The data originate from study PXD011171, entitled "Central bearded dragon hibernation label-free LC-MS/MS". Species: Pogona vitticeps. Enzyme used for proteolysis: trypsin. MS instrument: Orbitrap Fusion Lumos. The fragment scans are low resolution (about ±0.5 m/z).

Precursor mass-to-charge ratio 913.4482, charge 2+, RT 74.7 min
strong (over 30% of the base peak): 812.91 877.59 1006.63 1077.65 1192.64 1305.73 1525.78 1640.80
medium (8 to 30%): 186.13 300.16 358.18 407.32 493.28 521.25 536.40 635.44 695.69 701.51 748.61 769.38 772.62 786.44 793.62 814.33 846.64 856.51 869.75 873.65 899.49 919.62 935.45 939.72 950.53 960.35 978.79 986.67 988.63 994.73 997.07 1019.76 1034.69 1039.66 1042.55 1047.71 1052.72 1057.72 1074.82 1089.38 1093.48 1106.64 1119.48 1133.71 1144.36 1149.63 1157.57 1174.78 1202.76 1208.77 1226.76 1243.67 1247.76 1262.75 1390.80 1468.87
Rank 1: NADGYLDAEELVEIFK [near certain, 99%]
Chemical formula: C82H124N18O29
Precursor mass error: +2.0 ppm
Matched intensity: 41%
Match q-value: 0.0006
From protein: Calglandulin (TNNC2, A0A6J0URS6)
Protein positions: 183-198
Taxon: Pogona vitticeps
Observed mass: 1824.882 Da
Order taken from the database: I14-K16
Assigned peaks: b2 (186.13), b4 (358.18), y3 (407.32), a5 (493.28), b5 (521.25), y4 (536.40), y5 (635.44), y6 (748.61), y15++ (856.51), y7 (877.59), y8-H2O (988.63), y8 (1006.63), y9 (1077.65), y10 (1192.64), y11 (1305.73), y12 (1468.87), y13 (1525.78), y14 (1640.80)